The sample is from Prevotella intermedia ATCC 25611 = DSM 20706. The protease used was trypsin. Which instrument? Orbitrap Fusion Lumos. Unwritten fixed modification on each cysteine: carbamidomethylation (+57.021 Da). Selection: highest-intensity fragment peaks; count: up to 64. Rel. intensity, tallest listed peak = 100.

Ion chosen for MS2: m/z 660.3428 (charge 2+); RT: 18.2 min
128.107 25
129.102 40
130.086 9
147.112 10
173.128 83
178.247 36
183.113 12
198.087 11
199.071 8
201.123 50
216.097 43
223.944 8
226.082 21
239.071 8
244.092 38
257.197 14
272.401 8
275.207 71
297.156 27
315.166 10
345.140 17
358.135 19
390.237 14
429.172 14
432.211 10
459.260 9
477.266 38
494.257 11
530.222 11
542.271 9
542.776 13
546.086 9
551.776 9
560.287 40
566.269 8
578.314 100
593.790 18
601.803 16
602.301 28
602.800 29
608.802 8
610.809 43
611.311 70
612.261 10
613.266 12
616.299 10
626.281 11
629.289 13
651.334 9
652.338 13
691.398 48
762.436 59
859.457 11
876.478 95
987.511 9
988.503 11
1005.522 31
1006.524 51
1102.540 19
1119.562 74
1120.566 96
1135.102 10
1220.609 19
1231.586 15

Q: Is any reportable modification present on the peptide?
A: None to report.

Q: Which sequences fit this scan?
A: VTNENAITSDKK - almost certain, 99%

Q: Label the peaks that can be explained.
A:
129.10: y1-H2O
130.09: y1-NH3
147.11: y1
173.13: a2
183.11: b2-H2O
198.09: internal TN-H2O
201.12: b2
216.10: internal TN
226.08: internal NE-H2O
244.09: internal NE
257.20: y2-H2O
275.21: y2
297.16: b3-H2O
315.17: b3
345.14: internal TNE
358.14: internal NEN
390.24: y3
429.17: internal NENA
432.21: internal TSDK
459.26: y4-H2O
477.27: y4
494.26: y9-H2O^2
551.78: y10-NH3^2
560.29: y10^2
578.31: y5
601.80: y11-H2O^2
602.30: y11-NH3^2
602.80: y11-NH3^2 M+1
610.81: y11^2
612.26: b6-NH3
629.29: b6
651.33: parent-H2O^2
691.40: y6
762.44: y7
859.46: y8-NH3
876.48: y8
987.51: y9-H2O
988.50: y9-NH3
1005.52: y9
1102.54: y10-NH3
1119.56: y10
1120.57: y10 M+1
1220.61: y11

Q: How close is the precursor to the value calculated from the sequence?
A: Expected m/z 660.3437; deviation -1.4 ppm.

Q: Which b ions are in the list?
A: b2, b3 and b6.

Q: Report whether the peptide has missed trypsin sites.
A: 1, C-terminal to K11.